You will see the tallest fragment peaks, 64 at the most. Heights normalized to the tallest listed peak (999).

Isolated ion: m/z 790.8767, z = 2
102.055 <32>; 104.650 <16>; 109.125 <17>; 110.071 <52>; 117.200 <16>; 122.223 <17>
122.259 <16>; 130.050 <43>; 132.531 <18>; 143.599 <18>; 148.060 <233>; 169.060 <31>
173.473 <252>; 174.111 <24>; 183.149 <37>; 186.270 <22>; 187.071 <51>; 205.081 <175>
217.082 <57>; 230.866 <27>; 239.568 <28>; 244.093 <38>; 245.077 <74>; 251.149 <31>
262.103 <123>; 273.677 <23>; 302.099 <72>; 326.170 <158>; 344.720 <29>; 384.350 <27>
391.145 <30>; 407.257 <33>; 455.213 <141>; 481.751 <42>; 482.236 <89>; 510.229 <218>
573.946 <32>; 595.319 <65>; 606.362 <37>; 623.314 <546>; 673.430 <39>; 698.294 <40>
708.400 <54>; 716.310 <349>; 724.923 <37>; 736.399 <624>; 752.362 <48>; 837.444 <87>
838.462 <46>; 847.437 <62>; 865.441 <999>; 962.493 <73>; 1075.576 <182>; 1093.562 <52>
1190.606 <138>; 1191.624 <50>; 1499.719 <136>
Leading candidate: GSDLHLIEPLDEGGE (0.99)
Modified residues: none
Formula: C67H105N17O27
Share of listed intensity explained: 81%
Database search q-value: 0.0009
Protein: Disintegrin and metalloproteinase domain-containing protein 8 (ADAM8, P78325)
Protein positions: 134-148
Order not fixed by the main ion series: G1-H5
Peaks accounted for: 102.055 = Imm-E | 110.071 = Imm-H | 130.050 = y1-H2O | 148.060 = y1 | 187.071 = y2-H2O | 205.081 = y2 | 217.082 = int(DE-CO) | 244.093 = y3-H2O | 245.077 = int(DE) | 251.149 = int(LH) | 262.103 = y3 | 302.099 = int(DEG) | 326.170 = int(PLD) | 391.145 = y4 | 455.213 = int(EPLD) | 481.751 = b9(2+) | 482.236 = a5 | 510.229 = b5 | 595.319 = a6 | 623.314 = b6 | 698.294 = y7-H2O | 708.400 = a7 | 716.310 = y7 | 736.399 = b7 | 837.444 = a8 | 847.437 = b8-H2O | 865.441 = b8 | 962.493 = b9 | 1075.576 = b10 | 1190.606 = b11

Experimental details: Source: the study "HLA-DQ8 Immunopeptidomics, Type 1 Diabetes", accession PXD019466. Sample origin: Homo sapiens. Sample details: material: B lymphoblastoid cells (EBV-transformed), HLA-DQ8 immunopurified peptides; extract: anti-HLA-DQ immunoaffinity, acid elution. The analysis was done without digesting the sample with a protease. The peptides were measured on Orbitrap Fusion.